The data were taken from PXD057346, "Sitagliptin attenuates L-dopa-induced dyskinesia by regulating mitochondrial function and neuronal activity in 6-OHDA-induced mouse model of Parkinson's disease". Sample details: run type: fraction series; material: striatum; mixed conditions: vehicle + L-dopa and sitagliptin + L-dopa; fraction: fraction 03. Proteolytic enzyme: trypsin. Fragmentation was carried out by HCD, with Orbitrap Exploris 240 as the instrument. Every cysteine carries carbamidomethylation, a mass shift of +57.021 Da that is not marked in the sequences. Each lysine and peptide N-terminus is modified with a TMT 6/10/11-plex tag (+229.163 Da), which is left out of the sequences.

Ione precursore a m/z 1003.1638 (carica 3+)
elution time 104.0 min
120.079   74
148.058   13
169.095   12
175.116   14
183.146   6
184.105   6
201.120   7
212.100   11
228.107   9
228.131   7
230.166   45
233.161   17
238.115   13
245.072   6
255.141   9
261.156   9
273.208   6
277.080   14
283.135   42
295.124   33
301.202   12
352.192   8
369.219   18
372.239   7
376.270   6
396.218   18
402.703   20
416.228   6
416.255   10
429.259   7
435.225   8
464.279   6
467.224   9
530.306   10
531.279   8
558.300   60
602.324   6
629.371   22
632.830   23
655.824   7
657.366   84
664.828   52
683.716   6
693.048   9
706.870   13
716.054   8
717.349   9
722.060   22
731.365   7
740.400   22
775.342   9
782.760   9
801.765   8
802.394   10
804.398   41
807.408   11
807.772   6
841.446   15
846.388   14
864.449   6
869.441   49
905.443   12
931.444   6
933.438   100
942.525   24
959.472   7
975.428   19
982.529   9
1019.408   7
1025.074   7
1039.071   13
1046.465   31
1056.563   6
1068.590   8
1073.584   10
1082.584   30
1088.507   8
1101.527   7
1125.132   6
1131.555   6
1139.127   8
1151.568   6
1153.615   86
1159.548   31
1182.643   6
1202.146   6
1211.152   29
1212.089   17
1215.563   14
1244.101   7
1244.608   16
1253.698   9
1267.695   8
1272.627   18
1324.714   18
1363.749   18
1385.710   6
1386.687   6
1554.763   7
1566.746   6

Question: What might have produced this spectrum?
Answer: AAGEVM(ox)EPANLLAEEKDEDLLFE, probability 99%

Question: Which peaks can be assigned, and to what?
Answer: {"imm. F": 120.079, "y1": 148.058, "whole tag": 230.166, "a1": 273.208, "PAN internal": 283.135, "y2": 295.124, "b1": 301.202, "b2": 372.239, "PANL internal": 396.218, "b3": 429.259, "a4": 530.306, "b4": 558.300, "EKD internal": 602.324, "a5": 629.371, "b5": 657.366, "KDED internal": 717.349, "EEKD internal": 731.365, "b6-CH4SO": 740.400, "b6": 804.398, "b7-CH4SO": 869.441, "a7": 905.443, "b7": 933.438, "b9": 1101.527, "b10-CH4SO": 1151.568, "b10": 1215.563, "b19++": 1244.101, "b19++ isotope": 1244.608, "y11": 1566.746}

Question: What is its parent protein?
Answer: V-type proton ATPase subunit D (Atp6v1d, P57746), residues 225 to 247.